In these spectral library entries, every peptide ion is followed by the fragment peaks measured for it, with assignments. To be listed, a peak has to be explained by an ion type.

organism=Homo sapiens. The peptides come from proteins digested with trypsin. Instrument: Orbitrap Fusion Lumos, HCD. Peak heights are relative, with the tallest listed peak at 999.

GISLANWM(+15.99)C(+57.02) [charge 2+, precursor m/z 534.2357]
#1 m_z = 133.043, abundance = 187, ann = immonium C(cam)
#2 m_z = 143.118, abundance = 999, ann = a2
#3 m_z = 159.092, abundance = 89, ann = immonium W
#4 m_z = 171.113, abundance = 284, ann = b2
#5 m_z = 179.049, abundance = 502, ann = y1
#6 m_z = 240.134, abundance = 225, ann = b3-H2O
#7 m_z = 258.145, abundance = 208, ann = b3
#8 m_z = 262.086, abundance = 104, ann = y2-CH4SO
#9 m_z = 326.084, abundance = 565, ann = y2
#10 m_z = 353.219, abundance = 76, ann = b4-H2O
#11 m_z = 372.167, abundance = 80, ann = internal ANW
#12 m_z = 448.165, abundance = 167, ann = y3-CH4SO
#13 m_z = 512.164, abundance = 304, ann = y3
#14 m_z = 519.203, abundance = 91, ann = internal ANWM(+15.99)
#15 m_z = 626.208, abundance = 64, ann = y4
#16 m_z = 633.246, abundance = 104, ann = y5-CH4SO
#17 m_z = 833.362, abundance = 66, ann = y7-CH4SO
#18 m_z = 880.334, abundance = 85, ann = y7-NH3
Confidence: very strong